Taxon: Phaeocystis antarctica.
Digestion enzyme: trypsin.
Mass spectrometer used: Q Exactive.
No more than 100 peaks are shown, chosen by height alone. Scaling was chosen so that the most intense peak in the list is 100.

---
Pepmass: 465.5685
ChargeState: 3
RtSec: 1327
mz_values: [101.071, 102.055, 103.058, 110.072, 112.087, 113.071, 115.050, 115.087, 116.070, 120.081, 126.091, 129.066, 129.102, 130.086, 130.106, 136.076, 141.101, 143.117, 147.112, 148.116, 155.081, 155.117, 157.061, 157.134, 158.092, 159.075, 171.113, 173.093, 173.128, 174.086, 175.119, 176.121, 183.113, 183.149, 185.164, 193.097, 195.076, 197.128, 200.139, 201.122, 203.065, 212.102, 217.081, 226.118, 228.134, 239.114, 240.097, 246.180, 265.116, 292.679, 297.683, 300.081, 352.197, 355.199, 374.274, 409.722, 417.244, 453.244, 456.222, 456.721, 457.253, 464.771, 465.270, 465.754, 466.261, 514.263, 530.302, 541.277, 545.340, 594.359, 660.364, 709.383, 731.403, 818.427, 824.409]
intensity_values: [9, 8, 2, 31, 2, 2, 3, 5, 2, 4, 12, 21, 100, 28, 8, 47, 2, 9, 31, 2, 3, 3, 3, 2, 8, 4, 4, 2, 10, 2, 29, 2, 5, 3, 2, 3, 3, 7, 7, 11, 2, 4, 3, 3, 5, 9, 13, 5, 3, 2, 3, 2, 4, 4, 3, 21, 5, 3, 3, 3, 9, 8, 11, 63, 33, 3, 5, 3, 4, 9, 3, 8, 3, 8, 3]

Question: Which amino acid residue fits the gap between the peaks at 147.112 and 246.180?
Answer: Peak-to-peak difference 99.068; matches valine (V), residue mass 99.068.

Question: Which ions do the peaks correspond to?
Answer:
129.102 y1-18
136.076 Y immonium
147.112 y1
130.086 y1-17
240.097 b2-17
101.071 a1
594.359 y5
239.114 b2-18
709.383 y6
130.106 y1-18+i
246.180 y2
352.197 b3-18
355.199 y6(2+)
374.274 y3
456.222 y8(2+)
824.409 y7
297.683 y5(2+)
456.721 y8(2+)+i
148.116 y1+i

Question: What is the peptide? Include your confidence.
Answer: QQLNSDDGYKVK (very strong)

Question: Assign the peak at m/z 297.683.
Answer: m/z 297.683 is assigned as y5(2+), that is, the last 5 residues (GYKVK), charge 2+.